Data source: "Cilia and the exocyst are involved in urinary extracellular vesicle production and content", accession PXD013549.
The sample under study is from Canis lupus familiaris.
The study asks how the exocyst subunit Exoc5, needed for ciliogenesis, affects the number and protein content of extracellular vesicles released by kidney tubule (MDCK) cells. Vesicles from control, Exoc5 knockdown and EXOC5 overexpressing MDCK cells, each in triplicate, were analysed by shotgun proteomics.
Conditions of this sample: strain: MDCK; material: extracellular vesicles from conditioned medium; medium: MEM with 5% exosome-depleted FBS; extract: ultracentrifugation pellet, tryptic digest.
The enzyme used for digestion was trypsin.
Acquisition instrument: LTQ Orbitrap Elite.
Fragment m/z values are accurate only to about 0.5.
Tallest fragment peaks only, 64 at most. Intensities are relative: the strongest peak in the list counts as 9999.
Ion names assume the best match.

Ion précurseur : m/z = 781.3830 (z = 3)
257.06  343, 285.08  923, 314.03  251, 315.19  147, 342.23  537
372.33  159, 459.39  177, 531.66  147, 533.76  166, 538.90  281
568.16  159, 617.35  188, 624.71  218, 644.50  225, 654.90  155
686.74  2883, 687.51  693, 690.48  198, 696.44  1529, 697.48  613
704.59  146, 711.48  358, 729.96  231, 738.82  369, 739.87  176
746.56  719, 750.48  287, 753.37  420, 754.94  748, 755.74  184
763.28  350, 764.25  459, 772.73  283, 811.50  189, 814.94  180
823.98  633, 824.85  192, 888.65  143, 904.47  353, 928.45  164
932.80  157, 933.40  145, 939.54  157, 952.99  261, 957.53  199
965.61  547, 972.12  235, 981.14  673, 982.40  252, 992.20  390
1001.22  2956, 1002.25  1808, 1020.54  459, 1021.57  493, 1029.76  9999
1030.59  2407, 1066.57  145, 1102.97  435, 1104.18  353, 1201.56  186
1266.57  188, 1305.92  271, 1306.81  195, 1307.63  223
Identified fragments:
- 285.08: b2
- 686.74: y21+++
- 696.44: y7
- 697.48: y7 isotope
- 823.98: b16++
- 965.61: b9
- 972.12: y20-H2O++
- 981.14: y20++
- 1020.54: y21-H2O++
- 1029.76: y21++
- 1102.97: y22++
Rank 1: HFPPAAATD(+57.02)TAADAHDPARPGAK
Estimated confidence: 40%
Close rivals: HFPPAAATDTAADAH(+57.02)DPARPGAK 15%; other 45%
Positional isomers that this scan does not fully resolve.
Measured neutral mass: 2341.127 Da